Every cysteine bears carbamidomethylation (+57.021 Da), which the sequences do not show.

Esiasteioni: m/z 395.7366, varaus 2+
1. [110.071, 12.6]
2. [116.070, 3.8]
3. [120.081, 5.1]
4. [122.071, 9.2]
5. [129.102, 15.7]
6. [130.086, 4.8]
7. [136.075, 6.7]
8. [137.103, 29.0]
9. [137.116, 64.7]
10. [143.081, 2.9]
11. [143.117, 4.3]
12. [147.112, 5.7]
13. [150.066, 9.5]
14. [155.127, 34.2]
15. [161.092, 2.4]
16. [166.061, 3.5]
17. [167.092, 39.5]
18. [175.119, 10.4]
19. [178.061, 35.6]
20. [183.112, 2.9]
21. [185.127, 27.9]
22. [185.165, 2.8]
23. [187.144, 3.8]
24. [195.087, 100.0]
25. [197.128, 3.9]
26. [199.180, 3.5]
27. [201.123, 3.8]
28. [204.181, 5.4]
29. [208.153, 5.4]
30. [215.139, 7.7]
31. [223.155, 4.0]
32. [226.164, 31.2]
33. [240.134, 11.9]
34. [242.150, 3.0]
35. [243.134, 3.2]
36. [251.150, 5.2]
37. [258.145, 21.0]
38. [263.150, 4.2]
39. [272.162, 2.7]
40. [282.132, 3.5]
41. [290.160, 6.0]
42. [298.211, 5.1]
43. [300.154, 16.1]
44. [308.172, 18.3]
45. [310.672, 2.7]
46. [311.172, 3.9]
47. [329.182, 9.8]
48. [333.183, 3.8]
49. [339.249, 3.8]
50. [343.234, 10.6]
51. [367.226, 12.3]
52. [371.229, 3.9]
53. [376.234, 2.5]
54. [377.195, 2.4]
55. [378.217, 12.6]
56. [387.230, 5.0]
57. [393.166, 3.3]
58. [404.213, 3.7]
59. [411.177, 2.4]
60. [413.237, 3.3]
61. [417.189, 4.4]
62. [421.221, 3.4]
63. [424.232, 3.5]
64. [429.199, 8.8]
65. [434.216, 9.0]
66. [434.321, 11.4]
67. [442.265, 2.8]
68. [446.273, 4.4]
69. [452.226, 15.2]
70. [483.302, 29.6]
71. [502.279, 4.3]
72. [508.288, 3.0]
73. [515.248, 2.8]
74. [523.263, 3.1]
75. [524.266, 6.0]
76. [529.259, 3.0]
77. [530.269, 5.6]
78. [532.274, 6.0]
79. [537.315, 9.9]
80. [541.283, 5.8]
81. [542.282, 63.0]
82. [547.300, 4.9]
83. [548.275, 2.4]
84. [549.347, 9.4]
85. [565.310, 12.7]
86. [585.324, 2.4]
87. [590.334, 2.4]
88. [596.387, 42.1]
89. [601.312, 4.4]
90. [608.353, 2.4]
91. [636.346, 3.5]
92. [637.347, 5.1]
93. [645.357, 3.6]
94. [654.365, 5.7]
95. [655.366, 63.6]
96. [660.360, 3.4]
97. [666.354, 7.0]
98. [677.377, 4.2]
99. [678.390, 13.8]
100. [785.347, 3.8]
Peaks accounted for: 155.127 [y1]; 226.164 [y2]; 339.249 [y3]; 483.302 [y5]; 596.387 [y6]; 367.226 [y7++]; 195.087 [b2]; 308.172 [b3]; 452.226 [b5]; 565.310 [b6]; 636.346 [b7]; 137.116 [y1-H2O]; 208.153 [y2-H2O]; 290.160 [b3-H2O]; 377.195 [b4-H2O]; 434.216 [b5-H2O]; 547.300 [b6-H2O]; 167.092 [a2]; 424.232 [a5]; 537.315 [a6]; 608.353 [a7]; 240.134 [LSG-H2O internal]; 242.150 [GLA internal]; 258.145 [LSG internal]; 329.182 [SGLA internal]; 371.229 [LSGL internal]; 110.071 [imm(H)]
Hits:
* GHLSGLAK(+8.01), secure, 99%
PTMs: a heavy SILAC label on K8
Precursor error: -0.2 ppm
Backbone bonds with an ion: 6 of 7
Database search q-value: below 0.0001
Source protein: Plectin (PLEC, Q15149)
Observed mass: 789.459 Da

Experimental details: Material from Homo sapiens was analysed. Conditions of this sample: strain: PC-3; material: cells; extract: streptavidin pull-down of APEX-biotinylated proteins; silac mix: light empty-vector APEX control and heavy APEX-G3BP1. Protease: trypsin. Peptides were fragmented with HCD and the spectra were recorded on Orbitrap Fusion Lumos.